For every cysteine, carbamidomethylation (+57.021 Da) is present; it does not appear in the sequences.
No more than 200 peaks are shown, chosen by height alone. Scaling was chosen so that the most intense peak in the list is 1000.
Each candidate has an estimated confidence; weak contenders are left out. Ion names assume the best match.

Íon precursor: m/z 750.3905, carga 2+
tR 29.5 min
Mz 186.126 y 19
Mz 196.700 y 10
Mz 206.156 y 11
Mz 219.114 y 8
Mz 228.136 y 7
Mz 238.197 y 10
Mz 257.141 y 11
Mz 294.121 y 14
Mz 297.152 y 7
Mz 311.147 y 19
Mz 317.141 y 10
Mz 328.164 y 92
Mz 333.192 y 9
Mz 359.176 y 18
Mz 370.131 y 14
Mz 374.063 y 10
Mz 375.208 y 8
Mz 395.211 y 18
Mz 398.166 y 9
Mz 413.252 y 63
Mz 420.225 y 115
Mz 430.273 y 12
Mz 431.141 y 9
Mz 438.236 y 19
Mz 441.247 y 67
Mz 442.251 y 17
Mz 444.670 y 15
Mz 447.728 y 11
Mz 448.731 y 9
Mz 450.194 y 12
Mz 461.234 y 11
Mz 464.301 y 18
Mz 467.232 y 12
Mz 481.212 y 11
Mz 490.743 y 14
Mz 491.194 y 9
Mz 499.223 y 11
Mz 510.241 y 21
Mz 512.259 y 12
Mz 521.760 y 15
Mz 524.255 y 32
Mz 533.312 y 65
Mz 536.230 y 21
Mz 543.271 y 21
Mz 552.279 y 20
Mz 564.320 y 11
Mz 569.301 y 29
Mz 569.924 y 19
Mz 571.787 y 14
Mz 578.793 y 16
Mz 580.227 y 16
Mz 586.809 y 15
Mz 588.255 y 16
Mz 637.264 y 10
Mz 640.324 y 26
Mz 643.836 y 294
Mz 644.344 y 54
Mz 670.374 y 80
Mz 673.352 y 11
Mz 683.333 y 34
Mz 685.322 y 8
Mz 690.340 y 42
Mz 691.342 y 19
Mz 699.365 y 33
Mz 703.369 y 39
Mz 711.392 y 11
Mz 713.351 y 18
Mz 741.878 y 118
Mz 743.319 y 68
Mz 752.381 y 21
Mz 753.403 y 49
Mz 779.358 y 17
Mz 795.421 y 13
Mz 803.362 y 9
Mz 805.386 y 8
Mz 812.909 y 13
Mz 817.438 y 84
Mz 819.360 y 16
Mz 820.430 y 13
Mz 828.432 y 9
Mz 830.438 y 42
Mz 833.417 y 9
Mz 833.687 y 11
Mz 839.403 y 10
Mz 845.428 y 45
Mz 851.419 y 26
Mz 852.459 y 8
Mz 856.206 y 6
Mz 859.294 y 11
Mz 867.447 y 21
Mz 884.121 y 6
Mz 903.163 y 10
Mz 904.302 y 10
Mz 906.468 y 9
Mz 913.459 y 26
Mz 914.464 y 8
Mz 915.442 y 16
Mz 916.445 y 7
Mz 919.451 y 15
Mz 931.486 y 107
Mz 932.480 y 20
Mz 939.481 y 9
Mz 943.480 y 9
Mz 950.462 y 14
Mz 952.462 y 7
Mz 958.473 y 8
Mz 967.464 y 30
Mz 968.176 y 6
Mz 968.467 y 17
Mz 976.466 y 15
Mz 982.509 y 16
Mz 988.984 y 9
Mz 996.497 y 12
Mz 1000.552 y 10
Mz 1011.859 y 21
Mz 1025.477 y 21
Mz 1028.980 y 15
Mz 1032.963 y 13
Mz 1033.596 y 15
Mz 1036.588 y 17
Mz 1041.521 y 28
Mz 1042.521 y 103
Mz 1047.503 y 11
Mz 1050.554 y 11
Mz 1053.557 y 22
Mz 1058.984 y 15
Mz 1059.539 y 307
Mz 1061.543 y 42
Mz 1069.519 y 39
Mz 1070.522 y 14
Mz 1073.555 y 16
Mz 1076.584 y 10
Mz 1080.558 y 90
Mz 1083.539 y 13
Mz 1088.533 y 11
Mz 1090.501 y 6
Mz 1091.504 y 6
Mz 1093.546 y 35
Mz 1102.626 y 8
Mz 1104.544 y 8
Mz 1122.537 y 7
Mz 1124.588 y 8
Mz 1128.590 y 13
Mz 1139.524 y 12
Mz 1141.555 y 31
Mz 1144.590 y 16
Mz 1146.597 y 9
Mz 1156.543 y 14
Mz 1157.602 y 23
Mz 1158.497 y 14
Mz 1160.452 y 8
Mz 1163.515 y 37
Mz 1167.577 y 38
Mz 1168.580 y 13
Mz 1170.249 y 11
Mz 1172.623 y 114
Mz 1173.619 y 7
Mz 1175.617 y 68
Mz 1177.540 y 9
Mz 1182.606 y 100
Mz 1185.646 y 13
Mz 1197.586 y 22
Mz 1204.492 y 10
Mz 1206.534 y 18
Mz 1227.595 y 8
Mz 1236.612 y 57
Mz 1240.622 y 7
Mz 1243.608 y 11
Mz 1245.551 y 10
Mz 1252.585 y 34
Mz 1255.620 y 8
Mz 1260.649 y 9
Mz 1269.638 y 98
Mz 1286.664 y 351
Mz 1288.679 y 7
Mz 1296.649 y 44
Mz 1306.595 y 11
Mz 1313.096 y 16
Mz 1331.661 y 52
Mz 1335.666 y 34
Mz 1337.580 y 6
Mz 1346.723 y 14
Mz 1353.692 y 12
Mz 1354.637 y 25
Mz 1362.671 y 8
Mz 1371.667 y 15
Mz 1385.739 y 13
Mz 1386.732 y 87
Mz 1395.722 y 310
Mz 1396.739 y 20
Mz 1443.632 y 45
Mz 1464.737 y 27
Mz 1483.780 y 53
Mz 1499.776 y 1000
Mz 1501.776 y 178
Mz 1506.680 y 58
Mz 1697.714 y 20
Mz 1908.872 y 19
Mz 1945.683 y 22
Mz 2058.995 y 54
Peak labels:
186.126 → a2
328.164 → b3
333.192 → y2
413.252 → a4
420.225 → y3
441.247 → b4
442.251 → b4 iso1
512.259 → internal-NFHI
521.760 → y8-NH3++
533.312 → y4
552.279 → b5-NH3
569.301 → b5
586.809 → y9++
643.836 → y10++
670.374 → y5
741.878 → parent-NH3++
817.438 → y6
913.459 → y7-H2O
914.464 → y7-H2O iso1
931.486 → y7
939.481 → a8
950.462 → b8-NH3
967.464 → b8
968.467 → b8 iso1
1041.521 → y8-H2O
1042.521 → y8-NH3
1059.539 → y8
1080.558 → b9
1167.577 → b10
1168.580 → b10 iso1
1172.623 → y9
1173.619 → y9 iso1
1269.638 → y10-NH3
1286.664 → y10
1335.666 → b11-H2O
1353.692 → b11
1385.739 → y11
1499.776 → parent
First choice: NVNIQNFHISWK (very strong, 99%)
Modified residues: none; Matched intensity: 50%; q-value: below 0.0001; From protein: Alpha-actinin-1 (ACTN1, P12814); Residues: 163-174; Protein's organism: Homo sapiens

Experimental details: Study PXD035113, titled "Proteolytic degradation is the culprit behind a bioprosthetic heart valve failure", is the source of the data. The biological source of the sample is Homo sapiens. Protein cleavage by trypsin. Data were collected on maXis.